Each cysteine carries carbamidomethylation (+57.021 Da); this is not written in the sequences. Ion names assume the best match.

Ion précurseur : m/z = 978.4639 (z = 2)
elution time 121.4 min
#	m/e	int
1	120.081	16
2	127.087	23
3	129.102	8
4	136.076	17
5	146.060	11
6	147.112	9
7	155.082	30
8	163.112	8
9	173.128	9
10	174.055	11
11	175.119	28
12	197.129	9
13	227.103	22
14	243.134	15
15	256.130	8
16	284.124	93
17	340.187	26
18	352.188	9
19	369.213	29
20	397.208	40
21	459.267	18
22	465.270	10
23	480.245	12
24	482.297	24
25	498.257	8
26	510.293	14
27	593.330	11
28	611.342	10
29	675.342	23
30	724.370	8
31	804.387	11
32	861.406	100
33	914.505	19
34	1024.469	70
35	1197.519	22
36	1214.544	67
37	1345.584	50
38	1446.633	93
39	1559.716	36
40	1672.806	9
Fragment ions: y_1 = 175.119, y_4 = 459.267, y_6 = 675.342, y_7 = 804.387, y_8 = 861.406, y_11 = 1345.584, y_12 = 1446.633, y_13 = 1559.716, y_14 = 1672.806, b_2 = 155.082, b_3 = 284.124, b_4 = 397.208, b_5 = 510.293, b_6 = 611.342, b_6-H2O = 593.330, a_2 = 127.087, a_3 = 256.130, a_4 = 369.213, a_5 = 482.297, int(PE) = 227.103, int(EL) = 243.134, int(PEL) = 340.187, imm. F = 120.081
First choice: GPELLTM(ox)W(kyn)FGESEANVR - fairly high, 90%
Modifications: oxidation on M7 and oxidation to kynurenine on W8
Elemental formula: C85H130N22O29S
Explained intensity: 70%
Bonds covered: 10 of 16
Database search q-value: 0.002
Protein match: Transitional endoplasmic reticulum ATPase (VCP, P55072)
Protein positions: 544-560
Protein's organism: Homo sapiens
Observed mass: 1954.913 Da
Residues the ladder does not order: G1-P2, M7-F9, S12-E13, A14-V16

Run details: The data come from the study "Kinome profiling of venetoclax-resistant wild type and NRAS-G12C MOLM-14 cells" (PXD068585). Sample species: Homo sapiens. Proteolysis was carried out with trypsin. These are HCD spectra acquired on Q Exactive HF.